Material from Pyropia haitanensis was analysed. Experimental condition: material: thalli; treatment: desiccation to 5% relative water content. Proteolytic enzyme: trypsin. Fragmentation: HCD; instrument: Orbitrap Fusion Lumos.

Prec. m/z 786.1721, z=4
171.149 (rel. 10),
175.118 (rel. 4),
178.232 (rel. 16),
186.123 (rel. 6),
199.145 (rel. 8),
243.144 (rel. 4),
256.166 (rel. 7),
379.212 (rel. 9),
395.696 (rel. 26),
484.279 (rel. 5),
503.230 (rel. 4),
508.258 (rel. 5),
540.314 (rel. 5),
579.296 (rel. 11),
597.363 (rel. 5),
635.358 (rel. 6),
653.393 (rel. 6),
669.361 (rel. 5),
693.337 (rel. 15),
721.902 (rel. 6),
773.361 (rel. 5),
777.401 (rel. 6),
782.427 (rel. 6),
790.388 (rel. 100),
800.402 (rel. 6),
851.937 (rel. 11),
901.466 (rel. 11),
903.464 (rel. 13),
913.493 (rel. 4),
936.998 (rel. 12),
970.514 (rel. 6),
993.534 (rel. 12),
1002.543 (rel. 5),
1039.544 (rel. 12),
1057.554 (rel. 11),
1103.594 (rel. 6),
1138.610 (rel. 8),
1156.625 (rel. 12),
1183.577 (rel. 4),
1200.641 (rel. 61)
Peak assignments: 790.39 = y7; 1200.64 = y11; 395.70 = y7++; 693.34 = y6; 903.46 = y8; 993.53 = y19++; 1156.63 = b12; 937.00 = y18++; 1039.54 = b11-H2O; 1057.55 = b11; 851.94 = y16++; 579.30 = y5; 901.47 = y17++; 171.15 = a2; 379.21 = y3; 1138.61 = b12-H2O; 199.15 = b2; 256.17 = b3; 721.90 = y14++; 186.12 = internal GK; 777.40 = y15-H2O++; 970.51 = b10; 1103.59 = y10; 597.36 = b6; 484.28 = b5; 773.36 = y7-NH3; 1002.54 = y9; 508.26 = y4; 243.14 = internal GGK; 175.12 = y1
Possible identities: {"VVGIDLGTTNSVIAVMEGGKPTVIPNAEGFR": 0.99}
Monoisotopic mass: 3140.6540 Da
Precursor mass error: +1.7 ppm
Bond coverage: 21 of 30
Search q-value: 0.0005
Order not shown by the fragments: I4-D5, G7-N10, M16-E17, G18-K20, G29-F30